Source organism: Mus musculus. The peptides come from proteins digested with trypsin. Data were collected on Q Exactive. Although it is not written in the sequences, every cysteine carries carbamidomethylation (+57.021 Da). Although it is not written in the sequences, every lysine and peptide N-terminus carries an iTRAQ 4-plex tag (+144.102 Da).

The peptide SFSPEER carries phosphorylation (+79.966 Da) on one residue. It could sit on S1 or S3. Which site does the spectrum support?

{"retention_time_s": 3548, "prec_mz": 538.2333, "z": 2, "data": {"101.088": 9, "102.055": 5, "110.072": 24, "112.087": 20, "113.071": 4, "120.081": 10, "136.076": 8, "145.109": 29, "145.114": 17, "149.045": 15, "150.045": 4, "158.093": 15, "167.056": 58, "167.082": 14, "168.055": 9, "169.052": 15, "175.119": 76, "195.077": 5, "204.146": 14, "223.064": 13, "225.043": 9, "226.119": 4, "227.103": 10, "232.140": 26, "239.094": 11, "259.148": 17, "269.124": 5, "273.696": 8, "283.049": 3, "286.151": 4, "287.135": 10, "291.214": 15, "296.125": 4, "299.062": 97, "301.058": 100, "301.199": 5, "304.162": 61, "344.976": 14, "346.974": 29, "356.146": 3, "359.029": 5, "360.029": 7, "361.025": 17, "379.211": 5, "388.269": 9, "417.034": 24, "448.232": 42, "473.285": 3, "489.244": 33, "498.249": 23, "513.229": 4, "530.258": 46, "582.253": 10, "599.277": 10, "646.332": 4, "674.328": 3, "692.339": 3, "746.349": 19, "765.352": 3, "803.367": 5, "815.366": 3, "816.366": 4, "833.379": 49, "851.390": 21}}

site: S3 | peptide: SFS[Phospho]PEER. Agreement with b1 at 232.140 and b2 at 379.211 is found for S3 but not for S1.

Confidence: 0.99
Interpreted peaks: y1 175.119, y2 304.162, y4 530.258, b1 232.140, b2 379.211, y1-NH3 158.093, y2-H2O 286.151, y2-NH3 287.135, y4-NH3 513.229, y5-H3PO4 599.277, y6-H3PO4 746.349, b3-H3PO4 448.232, b5-H3PO4 674.328, b6-H3PO4 803.367, a1 204.146, p-H3PO4^2 489.244, int(PEE) 356.146, immonium E 102.055, immonium R-NH3 112.087, immonium F 120.081, tag ion 145.109